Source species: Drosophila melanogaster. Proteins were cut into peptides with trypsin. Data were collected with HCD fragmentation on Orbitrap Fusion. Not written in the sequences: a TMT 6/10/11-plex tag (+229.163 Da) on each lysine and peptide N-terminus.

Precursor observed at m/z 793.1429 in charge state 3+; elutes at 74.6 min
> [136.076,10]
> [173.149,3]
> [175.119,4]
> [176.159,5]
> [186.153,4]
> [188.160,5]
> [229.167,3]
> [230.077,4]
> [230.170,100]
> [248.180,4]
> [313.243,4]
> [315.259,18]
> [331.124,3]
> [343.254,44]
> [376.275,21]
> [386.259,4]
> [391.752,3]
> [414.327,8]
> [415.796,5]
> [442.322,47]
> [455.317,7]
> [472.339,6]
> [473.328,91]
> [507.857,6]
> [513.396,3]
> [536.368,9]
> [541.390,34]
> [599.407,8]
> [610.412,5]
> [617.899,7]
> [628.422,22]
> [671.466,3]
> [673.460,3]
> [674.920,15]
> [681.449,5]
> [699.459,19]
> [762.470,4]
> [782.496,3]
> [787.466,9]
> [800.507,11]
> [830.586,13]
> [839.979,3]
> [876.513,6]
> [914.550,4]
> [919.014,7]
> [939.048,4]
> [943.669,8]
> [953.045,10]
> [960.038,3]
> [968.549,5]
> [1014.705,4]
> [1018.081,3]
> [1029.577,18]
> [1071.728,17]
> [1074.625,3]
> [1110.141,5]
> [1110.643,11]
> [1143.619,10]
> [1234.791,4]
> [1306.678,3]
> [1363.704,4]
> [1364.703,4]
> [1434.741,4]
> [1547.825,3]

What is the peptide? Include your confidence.
LVVSATNDNYGALKPK
Conf.: near certain

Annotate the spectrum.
[(136.076, "immonium Y"), (230.077, "int. ND"), (230.170, "cleaved tag"), (315.259, "a1"), (331.124, "int. TND"), (343.254, "b1"), (376.275, "y1"), (414.327, "a2"), (415.796, "y3++"), (442.322, "b2"), (455.317, "y2-H2O"), (472.339, "y4++"), (473.328, "y2"), (507.857, "y5++"), (513.396, "a3"), (536.368, "y6++"), (541.390, "b3"), (599.407, "int. GALK"), (610.412, "b4-H2O"), (617.899, "y7++"), (628.422, "b4"), (671.466, "a5"), (674.920, "y8++"), (681.449, "b5-H2O"), (699.459, "b5"), (782.496, "b6-H2O"), (787.466, "parent-NH3+++"), (800.507, "b6"), (830.586, "y3"), (839.979, "y11++"), (914.550, "b7"), (919.014, "y13++"), (943.669, "y4"), (953.045, "b14++"), (960.038, "y14-NH3++"), (968.549, "y14++"), (1014.705, "y5"), (1018.081, "y15++"), (1029.577, "b8"), (1071.728, "y6"), (1143.619, "b9"), (1234.791, "y7"), (1306.678, "b10"), (1363.704, "b11"), (1364.703, "b11 isotope"), (1434.741, "b12"), (1547.825, "b13")]

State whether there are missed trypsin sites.
Missed sites: 0.

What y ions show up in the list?
y1, y2, y3, y4, y5, y6, y7, y8, y11, y13, y14 and y15.

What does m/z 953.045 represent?
That's b14++ at m/z 953.045, in other words the first 14 residues (LVVSATNDNYGALK), charge 2+.

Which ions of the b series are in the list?
b1, b2, b3, b4, b5, b6, b7, b8, b9, b10, b11, b12, b13 and b14.